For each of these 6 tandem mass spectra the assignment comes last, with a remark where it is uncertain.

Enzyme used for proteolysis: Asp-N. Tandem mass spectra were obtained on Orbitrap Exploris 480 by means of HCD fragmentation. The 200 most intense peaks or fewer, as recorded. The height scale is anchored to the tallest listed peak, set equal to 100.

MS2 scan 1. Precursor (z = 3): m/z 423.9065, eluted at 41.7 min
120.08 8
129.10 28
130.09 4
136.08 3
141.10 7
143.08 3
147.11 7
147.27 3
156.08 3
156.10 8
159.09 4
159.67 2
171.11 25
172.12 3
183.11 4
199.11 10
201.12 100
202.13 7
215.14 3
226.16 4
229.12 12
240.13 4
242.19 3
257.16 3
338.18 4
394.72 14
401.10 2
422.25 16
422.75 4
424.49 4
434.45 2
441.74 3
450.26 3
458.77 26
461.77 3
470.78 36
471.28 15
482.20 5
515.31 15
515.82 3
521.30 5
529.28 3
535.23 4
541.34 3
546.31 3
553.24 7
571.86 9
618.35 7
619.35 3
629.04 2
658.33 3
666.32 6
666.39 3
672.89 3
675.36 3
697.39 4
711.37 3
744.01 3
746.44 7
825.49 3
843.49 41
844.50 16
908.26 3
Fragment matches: 129.10 [y1-H2O+] | 130.09 [y1-NH3+] | 147.11 [y1+] | 171.11 [int(TP-CO)] | 172.12 [int(TP-CO) 13C] | 199.11 [int(TP)] | 201.12 [a2+] | 202.13 [a2+ 13C] | 215.14 [int(IT)] | 226.16 [int(PK)] | 229.12 [b2+] | 257.16 [y2-H2O+] | 422.25 [y7++] | 422.75 [y7++ 13C] | 461.77 [y8-H2O++] | 470.78 [y8++] | 471.28 [y8++ 13C] | 521.30 [y9++] | 618.35 [y5+] | 619.35 [y5+ 13C] | 666.39 [int(PPKETL)] | 697.39 [int(PKETLQ)] | 746.44 [y6+] | 825.49 [y7-H2O+] | 843.49 [y7+] | 844.50 [y7+ 13C]
Top candidate: DITPPKETLQK (prob. 0.99)
Molecular formula: C56H96N14O19; Precursor mass error: +0.0 ppm; Residues the ladder does not order: D1-I2, E7-Q10

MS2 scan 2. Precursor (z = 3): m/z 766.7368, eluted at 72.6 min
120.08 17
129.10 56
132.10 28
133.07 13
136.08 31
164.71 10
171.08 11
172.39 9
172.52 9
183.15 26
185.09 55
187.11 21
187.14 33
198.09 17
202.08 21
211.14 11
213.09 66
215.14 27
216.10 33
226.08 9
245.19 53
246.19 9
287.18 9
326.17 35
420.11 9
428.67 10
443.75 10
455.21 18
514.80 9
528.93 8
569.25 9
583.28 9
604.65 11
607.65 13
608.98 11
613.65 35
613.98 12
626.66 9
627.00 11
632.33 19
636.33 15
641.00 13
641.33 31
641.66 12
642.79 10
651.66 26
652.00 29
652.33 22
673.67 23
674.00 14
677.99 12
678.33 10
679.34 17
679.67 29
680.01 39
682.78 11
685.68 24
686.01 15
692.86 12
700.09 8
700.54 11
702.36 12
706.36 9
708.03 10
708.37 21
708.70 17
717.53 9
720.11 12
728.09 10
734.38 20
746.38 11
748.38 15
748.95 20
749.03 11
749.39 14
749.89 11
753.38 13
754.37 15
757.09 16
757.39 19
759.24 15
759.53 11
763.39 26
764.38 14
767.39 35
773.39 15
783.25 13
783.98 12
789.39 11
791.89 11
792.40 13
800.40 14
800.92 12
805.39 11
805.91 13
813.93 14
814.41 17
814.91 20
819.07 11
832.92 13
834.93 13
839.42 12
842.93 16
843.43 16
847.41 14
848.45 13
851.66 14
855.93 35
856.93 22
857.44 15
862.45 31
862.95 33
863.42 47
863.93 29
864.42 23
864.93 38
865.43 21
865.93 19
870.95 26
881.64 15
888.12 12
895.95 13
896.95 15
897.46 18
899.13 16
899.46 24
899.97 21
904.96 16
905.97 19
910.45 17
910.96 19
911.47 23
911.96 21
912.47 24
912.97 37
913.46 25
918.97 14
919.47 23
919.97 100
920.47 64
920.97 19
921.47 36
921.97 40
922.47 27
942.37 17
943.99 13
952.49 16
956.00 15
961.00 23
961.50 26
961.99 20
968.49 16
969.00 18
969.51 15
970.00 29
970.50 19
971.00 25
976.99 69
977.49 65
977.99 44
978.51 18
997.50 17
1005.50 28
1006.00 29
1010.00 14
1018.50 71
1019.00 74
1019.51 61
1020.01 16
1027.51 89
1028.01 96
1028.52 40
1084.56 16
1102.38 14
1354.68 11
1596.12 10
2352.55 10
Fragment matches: 132.10 [y1+] | 185.09 [a2+] | 213.09 [b2+] | 245.19 [y2+] | 246.19 [y2+ 13C] | 326.17 [b3+] | 455.21 [b4+] | 569.25 [b5+] | 754.37 [b13-NH3++] | 863.42 [b15++] | 910.96 [b16-H2O++] | 911.47 [b16-H2O++ 13C] | 919.97 [b16++] | 920.47 [b16++ 13C] | 920.97 [b16++ 13C2] | 921.47 [b16++ 13C3] | 942.37 [b8+] | 976.99 [b17++] | 977.49 [b17++ 13C] | 977.99 [b17++ 13C2] | 1018.50 [b18-H2O++] | 1019.00 [b18-H2O++ 13C] | 1019.51 [b18-H2O++ 13C2] | 1020.01 [b18-H2O++ 13C3] | 1027.51 [b18++] | 1028.01 [b18++ 13C] | 1028.52 [b18++ 13C2]
Top candidate: DPIENEEDRKKAVSNINTLL (prob. 0.90)
Molecular formula: C97H164N28O36; Precursor mass error: +1.0 ppm; Residues the ladder does not order: D1-P2, E6-D8, R9-N15

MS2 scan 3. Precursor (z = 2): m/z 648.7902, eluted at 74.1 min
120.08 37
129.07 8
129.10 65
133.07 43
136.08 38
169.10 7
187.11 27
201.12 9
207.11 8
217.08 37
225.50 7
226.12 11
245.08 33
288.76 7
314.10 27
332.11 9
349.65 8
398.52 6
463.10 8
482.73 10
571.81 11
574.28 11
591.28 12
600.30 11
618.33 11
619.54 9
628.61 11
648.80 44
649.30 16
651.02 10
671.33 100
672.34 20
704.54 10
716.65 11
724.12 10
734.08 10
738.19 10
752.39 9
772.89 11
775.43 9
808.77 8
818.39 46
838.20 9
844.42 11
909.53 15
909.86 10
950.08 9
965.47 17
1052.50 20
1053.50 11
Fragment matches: 120.08 [imm(F)] | 169.10 [int(AP)] | 217.08 [a2+] | 245.08 [b2+] | 314.10 [b3-H2O+] | 332.11 [b3+] | 574.28 [y5+] | 671.33 [y6+] | 672.34 [y6+ 13C] | 818.39 [y7+] | 965.47 [y8+] | 1052.50 [y9+] | 1053.50 [y9+ 13C]
Top candidate: DESFFPRAPC(cam)A (prob. 0.98)
Molecular formula: C57H81N15O18S; Precursor mass error: +4.1 ppm; Residues the ladder does not order: D1-E2, R7-A11

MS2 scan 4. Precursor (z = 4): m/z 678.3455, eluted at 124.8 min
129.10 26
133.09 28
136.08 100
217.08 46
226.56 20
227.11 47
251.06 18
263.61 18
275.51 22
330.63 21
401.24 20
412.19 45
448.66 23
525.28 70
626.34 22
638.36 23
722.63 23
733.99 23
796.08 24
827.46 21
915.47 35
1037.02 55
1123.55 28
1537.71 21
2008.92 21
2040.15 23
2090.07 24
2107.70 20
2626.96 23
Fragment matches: 136.08 [imm(Y)] | 217.08 [a2+] | 227.11 [y2+] | 412.19 [y4+] | 525.28 [y5+] | 638.36 [y6+] | 915.47 [y8+] | 1037.02 [b17++] | 1123.55 [b9+]
Top candidate: DEFLARVYEKLITGC(cam)YNILANHA (prob. 0.90)
Molecular formula: C122H188N32O36S; Precursor mass error: -2.1 ppm; Residues the ladder does not order: D1-E9, K10-C15, Y16-N17, A20-N21, H22-A23

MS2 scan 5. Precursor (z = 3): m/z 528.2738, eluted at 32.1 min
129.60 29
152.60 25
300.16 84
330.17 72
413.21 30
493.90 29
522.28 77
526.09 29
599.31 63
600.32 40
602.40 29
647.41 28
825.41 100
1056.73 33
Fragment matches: 300.16 [y5++] | 330.17 [b5++] | 413.21 [y7++] | 522.28 [b4+] | 599.31 [y5+] | 600.32 [y5+ 13C] | 825.41 [y7+]
Top candidate: DRLHHVPEPPERT (prob. 0.90)
Molecular formula: C68H107N23O21; Precursor mass error: -1.0 ppm; Residues the ladder does not order: D1-H4, P7-E8, P9-T13

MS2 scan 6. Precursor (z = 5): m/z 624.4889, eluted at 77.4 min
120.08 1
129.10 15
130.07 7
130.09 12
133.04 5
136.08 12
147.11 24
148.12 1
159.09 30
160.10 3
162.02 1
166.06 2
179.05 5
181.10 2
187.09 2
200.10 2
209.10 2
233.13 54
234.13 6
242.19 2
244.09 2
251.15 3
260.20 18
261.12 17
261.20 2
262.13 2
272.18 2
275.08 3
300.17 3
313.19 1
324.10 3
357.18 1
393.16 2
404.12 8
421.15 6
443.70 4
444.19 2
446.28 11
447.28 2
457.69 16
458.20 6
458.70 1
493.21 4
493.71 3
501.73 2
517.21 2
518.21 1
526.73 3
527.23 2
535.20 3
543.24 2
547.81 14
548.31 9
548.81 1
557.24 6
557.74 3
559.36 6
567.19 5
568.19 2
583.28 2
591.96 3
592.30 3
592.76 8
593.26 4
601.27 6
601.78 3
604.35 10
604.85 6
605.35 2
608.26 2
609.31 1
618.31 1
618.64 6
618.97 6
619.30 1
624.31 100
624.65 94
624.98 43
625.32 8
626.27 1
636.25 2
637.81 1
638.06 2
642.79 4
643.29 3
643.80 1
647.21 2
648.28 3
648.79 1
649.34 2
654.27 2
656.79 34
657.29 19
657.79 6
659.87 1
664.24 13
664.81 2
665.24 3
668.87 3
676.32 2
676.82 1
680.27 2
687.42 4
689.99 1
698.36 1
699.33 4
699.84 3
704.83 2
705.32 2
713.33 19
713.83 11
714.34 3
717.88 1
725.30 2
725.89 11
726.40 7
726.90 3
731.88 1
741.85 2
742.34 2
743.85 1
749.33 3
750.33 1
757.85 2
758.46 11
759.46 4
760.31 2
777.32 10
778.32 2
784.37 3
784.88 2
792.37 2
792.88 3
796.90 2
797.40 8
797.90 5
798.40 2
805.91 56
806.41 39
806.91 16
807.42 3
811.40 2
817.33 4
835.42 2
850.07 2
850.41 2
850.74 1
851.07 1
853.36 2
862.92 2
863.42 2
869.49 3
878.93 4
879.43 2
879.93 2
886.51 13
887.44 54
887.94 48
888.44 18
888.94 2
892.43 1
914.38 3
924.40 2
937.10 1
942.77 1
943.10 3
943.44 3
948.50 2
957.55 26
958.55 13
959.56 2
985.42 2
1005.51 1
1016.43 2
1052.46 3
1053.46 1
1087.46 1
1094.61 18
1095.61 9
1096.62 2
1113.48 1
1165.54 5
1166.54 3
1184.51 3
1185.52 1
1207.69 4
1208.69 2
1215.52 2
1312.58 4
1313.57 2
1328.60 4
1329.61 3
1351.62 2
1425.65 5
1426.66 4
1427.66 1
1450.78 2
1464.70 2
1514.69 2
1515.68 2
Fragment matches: 136.08 [imm(Y)] | 159.09 [imm(W)] | 160.10 [imm(W) 13C] | 244.09 [b2+] | 557.24 [b10++] | 557.74 [b10++ 13C] | 592.76 [b11++] | 593.26 [b11++ 13C] | 704.83 [b13-NH3++] | 713.33 [b13++] | 713.83 [b13++ 13C] | 714.34 [b13++ 13C2] | 741.85 [b14++] | 914.38 [y8+] | 1113.48 [b10+] | 1184.51 [b11+] | 1185.52 [b11+ 13C] | 1328.60 [y12+] | 1329.61 [y12+ 13C] | 1425.65 [b13+] | 1426.66 [b13+ 13C] | 1427.66 [b13+ 13C2]
Top candidate: DQDQQEAARAALQGGGPPYGPPSTWSVSTM(ox) (prob. 0.55)